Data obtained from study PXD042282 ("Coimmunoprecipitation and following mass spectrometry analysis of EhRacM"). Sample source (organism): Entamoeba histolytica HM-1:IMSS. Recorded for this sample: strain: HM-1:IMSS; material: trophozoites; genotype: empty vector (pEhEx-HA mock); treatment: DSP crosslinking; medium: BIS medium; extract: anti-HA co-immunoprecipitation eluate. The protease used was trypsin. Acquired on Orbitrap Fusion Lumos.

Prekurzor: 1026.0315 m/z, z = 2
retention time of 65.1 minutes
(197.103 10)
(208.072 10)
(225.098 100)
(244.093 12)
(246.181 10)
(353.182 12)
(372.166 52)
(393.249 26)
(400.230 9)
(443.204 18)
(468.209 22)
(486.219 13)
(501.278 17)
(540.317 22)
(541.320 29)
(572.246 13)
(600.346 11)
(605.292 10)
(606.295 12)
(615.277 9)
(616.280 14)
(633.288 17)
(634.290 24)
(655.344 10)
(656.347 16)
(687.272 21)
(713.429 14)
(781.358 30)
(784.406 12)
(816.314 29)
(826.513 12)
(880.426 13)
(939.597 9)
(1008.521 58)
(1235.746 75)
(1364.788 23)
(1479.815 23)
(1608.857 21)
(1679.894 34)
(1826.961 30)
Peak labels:
m/z 400.230: y4
m/z 501.278: y5
m/z 600.346: y6
m/z 713.429: y7
m/z 826.513: y8
m/z 939.597: y9
m/z 1235.746: y12
m/z 1364.788: y13
m/z 1479.815: y14
m/z 1608.857: y15
m/z 1679.894: y16
m/z 1826.961: y17
m/z 225.098: b2
m/z 372.166: b3
m/z 443.204: b4
m/z 572.246: b5
m/z 687.272: b6
m/z 816.314: b7
m/z 197.103: a2
Likeliest peptide: SHFAEDEPAQIILVTGPAR
Chance of being right: 0.99
Modified residues: none; Chemical formula: C91H143N25O29; Precursor mass error: +0.0 ppm; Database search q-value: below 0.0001; Protein match: ATP/GTP-binding protein, putative (EHI_008100, C4LYE5); Protein positions: 98-116; Organism: Entamoeba histolytica; Neutral mass: 2050.048 Da; Order taken from the database: S1-H2, P8-Q10, G16-R19